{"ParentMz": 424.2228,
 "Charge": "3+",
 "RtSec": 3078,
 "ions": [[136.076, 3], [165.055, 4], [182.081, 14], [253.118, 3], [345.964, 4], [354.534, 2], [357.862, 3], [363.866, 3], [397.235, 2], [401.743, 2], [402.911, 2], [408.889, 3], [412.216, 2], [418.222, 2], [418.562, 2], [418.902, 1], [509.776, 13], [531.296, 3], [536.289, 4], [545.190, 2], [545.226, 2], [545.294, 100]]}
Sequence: RRKDFVSEAY, 0.90
Formula: C56H87N17O17; Calculated monoisotopic mass: 1269.6466 Da; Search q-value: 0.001; Precursor neutral mass: 1269.647 Da; Residues whose order the peaks leave open: R1-V6, S7-E8
Peak labels:
545.294,b(9)++
182.081,y(1)
509.776,b(8)++
536.289,b(9)-H2O++
253.118,y(2)
136.076,imm Y
401.743,b(6)++
418.222,precursor-H2O+++

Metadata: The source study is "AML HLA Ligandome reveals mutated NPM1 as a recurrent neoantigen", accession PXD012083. Species: Homo sapiens. Conditions of this sample: material: peripheral blood mononuclear cells; clinical group: acute myeloid leukemia; extract: HLA-bound peptides (immunoprecipitation). The peptides went into the measurement without being digested by a protease. Fragmentation = CID.